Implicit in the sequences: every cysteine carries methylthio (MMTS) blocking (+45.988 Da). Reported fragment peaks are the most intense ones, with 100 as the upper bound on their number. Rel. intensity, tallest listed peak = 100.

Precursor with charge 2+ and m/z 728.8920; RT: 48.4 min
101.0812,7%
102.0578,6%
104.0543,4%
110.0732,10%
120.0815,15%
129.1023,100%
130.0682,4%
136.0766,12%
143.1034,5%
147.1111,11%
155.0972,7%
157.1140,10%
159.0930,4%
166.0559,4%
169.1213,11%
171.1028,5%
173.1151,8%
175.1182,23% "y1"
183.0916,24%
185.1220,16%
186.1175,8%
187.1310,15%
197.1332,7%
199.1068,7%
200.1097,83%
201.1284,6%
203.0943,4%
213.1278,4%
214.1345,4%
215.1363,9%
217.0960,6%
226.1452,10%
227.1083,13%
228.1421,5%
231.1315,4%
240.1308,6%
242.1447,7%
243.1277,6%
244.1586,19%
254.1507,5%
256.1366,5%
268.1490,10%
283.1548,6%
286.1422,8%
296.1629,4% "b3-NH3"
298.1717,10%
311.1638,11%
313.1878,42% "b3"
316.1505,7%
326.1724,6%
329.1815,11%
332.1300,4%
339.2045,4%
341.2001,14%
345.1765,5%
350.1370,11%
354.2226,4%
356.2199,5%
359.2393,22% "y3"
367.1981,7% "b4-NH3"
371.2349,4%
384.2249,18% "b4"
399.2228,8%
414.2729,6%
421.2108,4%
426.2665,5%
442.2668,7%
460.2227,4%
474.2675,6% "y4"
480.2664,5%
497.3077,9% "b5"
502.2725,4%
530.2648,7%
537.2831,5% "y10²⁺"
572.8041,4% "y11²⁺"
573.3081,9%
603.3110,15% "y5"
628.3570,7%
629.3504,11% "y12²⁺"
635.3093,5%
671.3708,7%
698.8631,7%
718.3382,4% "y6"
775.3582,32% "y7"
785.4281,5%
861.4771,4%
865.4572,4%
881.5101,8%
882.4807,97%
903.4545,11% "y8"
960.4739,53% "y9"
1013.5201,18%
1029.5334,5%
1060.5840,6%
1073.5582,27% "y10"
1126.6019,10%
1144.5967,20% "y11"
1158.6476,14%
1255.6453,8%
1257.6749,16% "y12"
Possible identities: {"AQLALGKGDEDLAR": "99%"}
PTMs: none; Chemical formula: C61H105N19O22; Precursor mass error: +0.9 ppm; Matched intensity: 27%; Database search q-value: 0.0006; Measured neutral mass: 1455.769 Da; Residues whose order the peaks leave open: A1-Q2, L12-A13

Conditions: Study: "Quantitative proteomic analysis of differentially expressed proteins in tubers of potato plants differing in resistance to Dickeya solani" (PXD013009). The sample material stems from Solanum tuberosum. The study compares tuber proteomes of potato cultivars and diploid Solanum hybrid clones that are highly resistant or susceptible to the soft-rot bacterium Dickeya solani. Tubers were wounded and inoculated with bacteria, mock-inoculated with water, or left intact, and sampled 8 hours later for label-free proteomics. Conditions of this sample: material: tuber tissue. Cleaved with trypsin. The peptides were measured on Q Exactive.